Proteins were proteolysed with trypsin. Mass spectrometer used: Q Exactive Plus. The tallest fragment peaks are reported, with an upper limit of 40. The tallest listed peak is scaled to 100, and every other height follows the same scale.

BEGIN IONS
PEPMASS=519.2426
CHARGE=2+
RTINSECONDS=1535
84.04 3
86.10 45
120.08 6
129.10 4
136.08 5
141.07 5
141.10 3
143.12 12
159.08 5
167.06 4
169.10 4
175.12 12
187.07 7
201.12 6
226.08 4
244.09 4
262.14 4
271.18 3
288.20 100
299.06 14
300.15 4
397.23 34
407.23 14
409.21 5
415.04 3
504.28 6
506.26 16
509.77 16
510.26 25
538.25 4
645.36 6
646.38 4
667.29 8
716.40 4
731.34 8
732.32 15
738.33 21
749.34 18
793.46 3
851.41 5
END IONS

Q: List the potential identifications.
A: ADIAEEFDK
Certainty: near certain, 99%

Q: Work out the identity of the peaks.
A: 84.04 -> Imm-E-H2O; 86.10 -> Imm-L/I; 120.08 -> Imm-F; 129.10 -> y1-H2O; 159.08 -> a2; 187.07 -> b2; 262.14 -> y2; 300.15 -> b3; 409.21 -> y3; 538.25 -> y4; 667.29 -> y5; 738.33 -> y6; 851.41 -> y7

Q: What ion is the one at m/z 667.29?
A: You are looking at y5 at m/z 667.29, which corresponds to the last 5 residues (EEFDK), charge 1+.